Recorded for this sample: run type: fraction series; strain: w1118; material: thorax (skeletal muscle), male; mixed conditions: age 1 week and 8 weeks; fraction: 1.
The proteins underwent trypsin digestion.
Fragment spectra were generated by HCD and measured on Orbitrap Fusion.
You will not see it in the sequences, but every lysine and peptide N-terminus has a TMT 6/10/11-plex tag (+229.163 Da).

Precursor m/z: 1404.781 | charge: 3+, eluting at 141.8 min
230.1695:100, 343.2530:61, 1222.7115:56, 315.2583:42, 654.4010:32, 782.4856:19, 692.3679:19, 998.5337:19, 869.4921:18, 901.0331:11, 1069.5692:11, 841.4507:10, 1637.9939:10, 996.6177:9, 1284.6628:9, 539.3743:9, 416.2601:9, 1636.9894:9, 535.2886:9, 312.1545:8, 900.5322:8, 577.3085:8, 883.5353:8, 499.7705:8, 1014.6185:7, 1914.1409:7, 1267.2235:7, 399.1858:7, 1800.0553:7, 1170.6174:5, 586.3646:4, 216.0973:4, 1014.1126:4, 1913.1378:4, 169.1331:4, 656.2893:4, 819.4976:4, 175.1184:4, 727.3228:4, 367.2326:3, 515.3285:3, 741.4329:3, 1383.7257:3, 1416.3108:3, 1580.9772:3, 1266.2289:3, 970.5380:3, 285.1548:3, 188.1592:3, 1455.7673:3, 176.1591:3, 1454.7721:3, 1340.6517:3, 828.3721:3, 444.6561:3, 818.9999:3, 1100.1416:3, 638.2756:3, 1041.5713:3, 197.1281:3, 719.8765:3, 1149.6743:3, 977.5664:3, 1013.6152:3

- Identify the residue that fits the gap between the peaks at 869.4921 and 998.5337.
  Spacing 129.0416 -> glutamate (E), residue mass 129.0426.

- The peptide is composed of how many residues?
  Length: 36 residues.

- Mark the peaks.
  - y1, 175.1184
- y4, 416.2601
- y5, 515.3285
- y6, 586.3646
- y8, 782.4856
- y9, 883.5353
- y10, 996.6177
- y12, 1222.7115
- y14, 1636.9894
- y14^2+, 818.9999
- y15, 1800.0553
- y15^2+, 900.5322
- y16, 1913.1378
- y17^2+, 1013.6152
- y22^2+, 1266.2289
- b1, 343.2530
- b3, 539.3743
- b4, 654.4010
- b5, 741.4329
- b6, 869.4921
- b7, 998.5337
- b8, 1069.5692
- b9, 1170.6174
- b10, 1284.6628
- b11, 1383.7257
- b12, 1454.7721
- a1, 315.2583
- a7, 970.5380
- a8, 1041.5713
- internal PV-CO, 169.1331
- internal PV, 197.1281
- internal SQ, 216.0973
- internal NVA, 285.1548
- internal PVD, 312.1545
- internal PVAV, 367.2326
- internal PVDS, 399.1858
- internal PVDSQE, 656.2893
- intact tag, 230.1695
- y14^2+ isotope, 819.4976
- y15^2+ isotope, 901.0331
- y17^2+ isotope, 1014.1126
- y17^2+ 2nd isotope, 1014.6185
- b12 isotope, 1455.7673
- y14 isotope, 1637.9939
- y16 isotope, 1914.1409

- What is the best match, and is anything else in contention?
  IPVDSQEATNVANIYAVGDIIYGKPELTPVAVLAGR
Chance of being right: 0.99

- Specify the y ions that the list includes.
  y1, y4, y5, y6, y8, y9, y10, y12, y14, y15, y16, y17 and y22.